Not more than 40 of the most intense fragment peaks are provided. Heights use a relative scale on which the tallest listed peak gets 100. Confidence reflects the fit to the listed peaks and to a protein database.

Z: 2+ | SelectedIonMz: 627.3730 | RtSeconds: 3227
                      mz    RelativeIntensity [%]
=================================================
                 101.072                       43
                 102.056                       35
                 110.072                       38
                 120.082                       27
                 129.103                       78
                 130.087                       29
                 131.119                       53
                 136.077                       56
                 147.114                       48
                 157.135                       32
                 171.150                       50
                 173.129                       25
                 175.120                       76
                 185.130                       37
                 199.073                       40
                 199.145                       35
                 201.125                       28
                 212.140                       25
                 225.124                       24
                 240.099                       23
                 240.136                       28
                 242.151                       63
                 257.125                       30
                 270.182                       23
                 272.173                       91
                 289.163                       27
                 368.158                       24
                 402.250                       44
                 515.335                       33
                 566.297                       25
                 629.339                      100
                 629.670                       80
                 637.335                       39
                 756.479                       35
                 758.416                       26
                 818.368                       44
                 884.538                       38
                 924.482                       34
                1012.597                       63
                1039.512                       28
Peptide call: LQQQQLIINR
Chance of being right: 99%
Competing matches: nothing close
Mods: none; Formula: C54H96N18O16; Share of listed intensity explained: 27%; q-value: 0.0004; Neutral mass: 1252.731 Da
Assigned peaks: y1 (175.120), y2 (289.163), y3 (402.250), y4 (515.335), y6 (756.479), y7 (884.538), y8 (1012.597), b2 (242.151), b2-NH3 (225.124), imm Q (101.072)

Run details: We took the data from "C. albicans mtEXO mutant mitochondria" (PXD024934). The sample under study is from Candida albicans. Sample conditions: material: isolated mitochondria; extract: FASP trypsin digest. Digestion: trypsin. Acquired on LTQ Orbitrap Elite with HCD.